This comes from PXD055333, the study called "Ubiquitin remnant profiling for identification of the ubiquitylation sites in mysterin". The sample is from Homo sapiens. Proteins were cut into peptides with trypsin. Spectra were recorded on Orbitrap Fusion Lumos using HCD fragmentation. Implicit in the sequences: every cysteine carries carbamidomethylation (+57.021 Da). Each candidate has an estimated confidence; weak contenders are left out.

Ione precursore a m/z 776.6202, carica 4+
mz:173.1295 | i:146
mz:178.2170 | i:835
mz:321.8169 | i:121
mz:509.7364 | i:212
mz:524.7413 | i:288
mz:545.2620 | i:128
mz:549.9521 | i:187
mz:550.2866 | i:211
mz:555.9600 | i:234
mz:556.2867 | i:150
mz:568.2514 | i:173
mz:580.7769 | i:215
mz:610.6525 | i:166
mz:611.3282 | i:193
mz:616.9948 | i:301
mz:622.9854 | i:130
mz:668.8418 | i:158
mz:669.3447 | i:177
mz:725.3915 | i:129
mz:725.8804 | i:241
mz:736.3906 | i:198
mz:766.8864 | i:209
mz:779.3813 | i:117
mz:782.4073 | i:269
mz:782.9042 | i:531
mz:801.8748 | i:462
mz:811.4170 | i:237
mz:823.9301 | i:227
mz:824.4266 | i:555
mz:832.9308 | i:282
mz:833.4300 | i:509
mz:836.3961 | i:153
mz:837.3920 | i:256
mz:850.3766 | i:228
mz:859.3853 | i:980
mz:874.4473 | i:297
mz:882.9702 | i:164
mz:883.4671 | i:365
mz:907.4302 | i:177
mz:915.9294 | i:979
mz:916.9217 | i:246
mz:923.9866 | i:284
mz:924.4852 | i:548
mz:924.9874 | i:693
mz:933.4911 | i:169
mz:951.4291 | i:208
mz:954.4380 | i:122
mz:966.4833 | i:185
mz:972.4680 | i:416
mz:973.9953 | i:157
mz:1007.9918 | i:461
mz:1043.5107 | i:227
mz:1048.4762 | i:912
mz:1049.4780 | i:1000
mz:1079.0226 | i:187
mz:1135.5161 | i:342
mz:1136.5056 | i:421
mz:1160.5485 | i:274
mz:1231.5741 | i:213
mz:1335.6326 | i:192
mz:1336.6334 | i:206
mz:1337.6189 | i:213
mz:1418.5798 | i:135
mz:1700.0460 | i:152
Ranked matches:
1. SEK(gg)CSLQAAAILDANDAHQTETSSSQVK | 90%
PTMs: a diglycine remnant of ubiquitin on K3; Chemical formula: C125H207N39O51S; Mass error: -0.2 ppm; Matched intensity: 28%; Bonds covered: 10 of 27; Order taken from the database: S1-Q7, A14-A17, H18-Q19, T20-E21, T22-K28
Fragment matches: 859.3853 (y16^2) | 915.9294 (y17^2) | 801.8748 (y15^2) | 1007.9918 (y19^2) | 972.4680 (y18^2) | 1160.5485 (b10) | 850.3766 (y16-18^2) | 1043.5107 (y20^2) | 580.7769 (b10^2) | 1231.5741 (y11) | 509.7364 (b8^2) | 736.3906 (y7) | 1079.0226 (y21^2) | 966.4833 (y9) | 907.4302 (y17-17^2) | 545.2620 (b9^2)